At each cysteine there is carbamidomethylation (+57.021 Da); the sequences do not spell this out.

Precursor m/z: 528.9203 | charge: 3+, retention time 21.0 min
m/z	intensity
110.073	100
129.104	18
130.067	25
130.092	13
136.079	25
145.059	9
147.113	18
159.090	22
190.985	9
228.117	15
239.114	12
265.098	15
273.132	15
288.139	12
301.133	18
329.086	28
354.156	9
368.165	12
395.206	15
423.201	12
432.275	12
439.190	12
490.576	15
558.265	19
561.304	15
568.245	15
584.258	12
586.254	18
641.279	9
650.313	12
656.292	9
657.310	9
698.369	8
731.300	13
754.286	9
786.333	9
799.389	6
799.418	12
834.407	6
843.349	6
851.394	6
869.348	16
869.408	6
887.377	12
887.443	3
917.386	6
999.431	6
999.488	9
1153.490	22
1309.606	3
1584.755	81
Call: DGLHYAETHEWVK
Confidence: 99%
Theoretical neutral mass: 1583.7369 Da | Precursor error: +1.4 ppm | Share of listed intensity explained: 56% | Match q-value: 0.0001 | Observed mass: 1583.739 Da | Residues whose order the peaks leave open: G2-L3, W11-V12
Annotation: 110.073 = H immonium, 129.104 = y1-H2O, 145.059 = a2, 147.113 = y1, 159.090 = W immonium, 395.206 = a4, 423.201 = b4, 490.576 = y12 3+, 558.265 = a5, 561.304 = y4, 568.245 = b5-H2O, 586.254 = b5, 650.313 = y10 2+, 657.310 = b6, 698.369 = y5, 786.333 = b7, 799.418 = y6, 887.377 = b8, 999.488 = y8, 1153.490 = b10, 1584.755 = precursor

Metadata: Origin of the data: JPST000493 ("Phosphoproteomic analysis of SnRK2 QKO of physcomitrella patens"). Sample conditions: organism: Physcomitrella patens. Enzyme: trypsin. The peptides were measured on TripleTOF 5600.